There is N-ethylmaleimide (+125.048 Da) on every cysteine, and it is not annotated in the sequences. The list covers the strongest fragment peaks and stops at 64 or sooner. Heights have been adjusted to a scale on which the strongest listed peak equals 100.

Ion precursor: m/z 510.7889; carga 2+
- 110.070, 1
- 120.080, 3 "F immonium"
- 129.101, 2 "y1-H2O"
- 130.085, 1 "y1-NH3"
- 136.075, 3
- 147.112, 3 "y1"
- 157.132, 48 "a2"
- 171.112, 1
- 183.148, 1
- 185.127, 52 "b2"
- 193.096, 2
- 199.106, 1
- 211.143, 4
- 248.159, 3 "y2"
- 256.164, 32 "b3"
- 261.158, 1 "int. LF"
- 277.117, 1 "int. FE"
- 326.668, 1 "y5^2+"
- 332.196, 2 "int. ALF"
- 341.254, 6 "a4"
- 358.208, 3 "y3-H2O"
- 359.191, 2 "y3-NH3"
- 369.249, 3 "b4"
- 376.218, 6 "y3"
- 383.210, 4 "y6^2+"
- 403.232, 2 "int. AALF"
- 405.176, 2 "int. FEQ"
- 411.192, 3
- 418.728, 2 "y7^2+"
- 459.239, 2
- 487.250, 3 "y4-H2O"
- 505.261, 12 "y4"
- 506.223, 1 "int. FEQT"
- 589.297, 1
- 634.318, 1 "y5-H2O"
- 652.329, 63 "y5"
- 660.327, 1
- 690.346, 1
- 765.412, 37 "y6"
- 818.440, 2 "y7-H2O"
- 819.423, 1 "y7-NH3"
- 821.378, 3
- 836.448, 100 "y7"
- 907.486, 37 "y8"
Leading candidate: LAALFEQTK 0.99
Modifications: none | Calculated monoisotopic mass: 1019.5651 Da | Precursor error: -1.9 ppm | Intensity explained: 95% | Bonds covered: 8 of 8 | Measured neutral mass: 1019.563 Da | Order taken from the database: none

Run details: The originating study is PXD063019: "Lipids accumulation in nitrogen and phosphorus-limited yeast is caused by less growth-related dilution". Species listed for the study: Yarrowia lipolytica and Rhodotorula toruloides. The study tests whether lipid accumulation in nitrogen- or phosphorus-limited oleaginous yeasts comes from higher lipid biosynthetic flux or from less dilution by growth, using 13C-glucose tracing and quantitative proteomics in Rhodotorula toruloides and Yarrowia lipolytica. These runs are label-free, absolute-quantification proteomics of R. toruloides lysate spiked with the UPS2 standard and fractionated by reverse-phase HPLC. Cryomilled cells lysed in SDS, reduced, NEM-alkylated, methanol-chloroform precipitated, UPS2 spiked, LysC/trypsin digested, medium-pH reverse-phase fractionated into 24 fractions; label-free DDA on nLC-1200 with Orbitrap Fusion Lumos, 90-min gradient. Protease for the digest: trypsin. Fragmentation technique: HCD.